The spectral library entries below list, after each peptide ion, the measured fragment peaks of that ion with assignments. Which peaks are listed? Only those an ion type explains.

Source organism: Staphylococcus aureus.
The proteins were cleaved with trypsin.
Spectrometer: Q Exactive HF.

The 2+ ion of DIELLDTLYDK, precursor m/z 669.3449
102.055 7 imm. E
129.102 8 y1-H2O
130.087 5 y1-NH3
136.076 48 imm. Y
147.113 11 y1
187.144 5 internal TL-CO
197.129 5 internal TL-H2O
199.072 4 internal DT-H2O
201.124 100 a2
215.139 14 internal TL
217.082 5 internal DT
229.118 31 b2
243.134 9 internal IE
244.128 3 y2-H2O
262.140 12 y2
330.166 11 a3
342.202 3 internal LLD
358.161 15 b3
425.204 20 y3
443.251 4 a4
471.246 3 b4
538.288 6 y4
555.288 4 y9++
639.335 10 y5
754.357 12 y6
867.440 13 y7
980.527 5 y8
1109.567 7 y9
Confidence: near certain, 99%

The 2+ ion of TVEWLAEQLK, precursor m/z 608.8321
84.045 4 imm. E-H2O
86.097 100 imm. L/I
101.071 11 imm. Q
102.055 3 imm. E
129.102 5 y1-H2O
147.113 3 y1
159.092 5 imm. W
173.129 55 a2
201.123 15 b2
260.197 4 y2
329.146 7 internal AEQ
330.166 3 b3
370.245 3 y3-H2O
371.229 4 y3-NH3
388.256 3 y3
442.229 3 internal LAEQ
517.299 3 y4
588.335 10 y5
701.419 8 y6
887.502 3 y7
Confidence: near certain, 99%